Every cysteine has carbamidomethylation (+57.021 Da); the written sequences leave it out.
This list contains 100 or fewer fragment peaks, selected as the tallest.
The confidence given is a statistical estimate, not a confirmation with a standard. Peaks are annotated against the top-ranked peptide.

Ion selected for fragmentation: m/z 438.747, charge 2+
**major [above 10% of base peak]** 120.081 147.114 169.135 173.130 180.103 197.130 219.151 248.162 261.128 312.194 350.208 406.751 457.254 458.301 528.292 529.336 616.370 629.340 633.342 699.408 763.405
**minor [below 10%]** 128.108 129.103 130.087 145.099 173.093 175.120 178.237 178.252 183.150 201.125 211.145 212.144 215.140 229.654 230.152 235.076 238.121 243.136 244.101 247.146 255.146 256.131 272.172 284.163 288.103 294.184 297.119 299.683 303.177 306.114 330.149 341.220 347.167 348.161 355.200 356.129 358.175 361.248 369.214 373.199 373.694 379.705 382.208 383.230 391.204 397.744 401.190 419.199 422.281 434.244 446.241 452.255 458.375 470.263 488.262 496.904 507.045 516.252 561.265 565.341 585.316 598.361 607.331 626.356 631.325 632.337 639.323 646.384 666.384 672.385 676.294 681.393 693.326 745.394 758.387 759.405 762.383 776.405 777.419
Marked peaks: 147.114 is y1+; 248.162 is y2+; 361.248 is y3+; 458.301 is y4+; 229.654 is y4++; 529.336 is y5+; 616.370 is y6+; 763.405 is y7+; 382.208 is y7++; 261.128 is b2+; 348.161 is b3+; 419.199 is b4+; 516.252 is b5+; 629.340 is b6+; 129.103 is y1-H2O+; 130.087 is y1-NH3+; 230.152 is y2-H2O+; 598.361 is y6-H2O+; 299.683 is y6-H2O++; 699.408 is y7-CH4SO+; 745.394 is y7-H2O+; 350.208 is y7-CH4SO++; 373.199 is y7-H2O++; 373.694 is y7-NH3++; 197.130 is b2-CH4SO+; 284.163 is b3-CH4SO+; 330.149 is b3-H2O+; 355.200 is b4-CH4SO+; 401.190 is b4-H2O+; 452.255 is b5-CH4SO+; 565.341 is b6-CH4SO+; 666.384 is b7-CH4SO+; 391.204 is a4+; 406.751 is precursor-CH4SO++; 183.150 is int PL-CO; 211.145 is int PL; 215.140 is int LT; 235.076 is int M[Oxidation]S; 238.121 is int SAP-H2O; 256.131 is int SAP; 288.103 is int M[Oxidation]SA-H2O; 294.184 is int PLT-H2O; 306.114 is int M[Oxidation]SA; 312.194 is int PLT; 369.214 is int SAPL; 383.230 is int APLT
Matches:
  IM[Oxidation]SAPLTK: 99%
Molecular formula: C38H69N9O12S; Bond coverage: 7 of 7; Protein: Large ribosomal subunit protein uL24 (rpl-26, Q19869); Position in protein: 29-36; Protein's organism: Caenorhabditis elegans; Precursor neutral mass: 875.479 Da

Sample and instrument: The biological source of the sample is Caenorhabditis elegans. Proteins were subjected to digestion with trypsin. The fragmentation method was HCD, and the measurements were made on Orbitrap Fusion Lumos.